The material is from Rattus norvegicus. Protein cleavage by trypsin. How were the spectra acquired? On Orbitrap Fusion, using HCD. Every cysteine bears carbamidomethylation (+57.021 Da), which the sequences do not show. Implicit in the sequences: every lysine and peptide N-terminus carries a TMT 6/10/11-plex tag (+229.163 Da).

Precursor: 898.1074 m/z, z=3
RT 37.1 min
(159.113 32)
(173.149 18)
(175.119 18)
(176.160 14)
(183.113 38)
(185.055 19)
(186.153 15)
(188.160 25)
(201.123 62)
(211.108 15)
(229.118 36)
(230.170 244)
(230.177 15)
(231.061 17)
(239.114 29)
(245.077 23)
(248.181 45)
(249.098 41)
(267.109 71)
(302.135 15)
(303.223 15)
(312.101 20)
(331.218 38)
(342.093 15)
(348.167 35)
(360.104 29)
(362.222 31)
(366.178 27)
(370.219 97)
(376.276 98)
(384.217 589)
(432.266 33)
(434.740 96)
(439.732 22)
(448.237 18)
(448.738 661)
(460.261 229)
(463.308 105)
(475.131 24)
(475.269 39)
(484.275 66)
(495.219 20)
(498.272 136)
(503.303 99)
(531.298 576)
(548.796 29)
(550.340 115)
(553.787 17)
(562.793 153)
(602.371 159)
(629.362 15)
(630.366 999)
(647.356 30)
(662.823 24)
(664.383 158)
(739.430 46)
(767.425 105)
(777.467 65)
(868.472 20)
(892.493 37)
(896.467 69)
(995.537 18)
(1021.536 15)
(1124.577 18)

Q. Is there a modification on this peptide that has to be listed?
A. Negative.

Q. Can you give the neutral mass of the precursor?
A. First m/z − 1.00728, then × 3: 2691.300 Da.

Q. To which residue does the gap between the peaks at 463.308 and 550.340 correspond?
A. The gap comes to 87.032. The residue that fits is serine (S), residue mass 87.032.

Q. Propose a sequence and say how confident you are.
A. TEAVHEVEMSVDDEDINSSK
How sure: very strong, 99%

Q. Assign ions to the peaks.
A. [(630.366, "b4"), (448.738, "b6^2"), (384.217, "b5^2"), (531.298, "b3"), (230.170, "whole tag"), (460.261, "b2"), (602.371, "a4"), (664.383, "y4"), (562.793, "b8^2"), (498.272, "b7^2"), (550.340, "y3"), (463.308, "y2"), (767.425, "b5"), (503.303, "a3"), (376.276, "y1"), (267.109, "internal-HE"), (896.467, "b6"), (777.467, "y5"), (201.123, "internal-EV-CO"), (739.430, "a5"), (249.098, "internal-HE-H2O"), (331.218, "b1"), (892.493, "y6"), (229.118, "internal-EV"), (348.167, "internal-VHE-H2O"), (432.266, "a2"), (647.356, "y4-NH3"), (360.104, "internal-DDE"), (239.114, "internal-HE-CO"), (366.178, "internal-VHE"), (662.823, "b10-H2O^2"), (475.131, "internal-DDED"), (245.077, "internal-DE"), (439.732, "b6-H2O^2"), (495.219, "internal-HEVE"), (868.472, "a6"), (1124.577, "b8"), (995.537, "b7"), (231.061, "internal-DD"), (553.787, "b8-H2O^2"), (211.108, "internal-EV-H2O"), (303.223, "a1"), (342.093, "internal-DDE-H2O"), (1021.536, "y7"), (302.135, "internal-SVD")]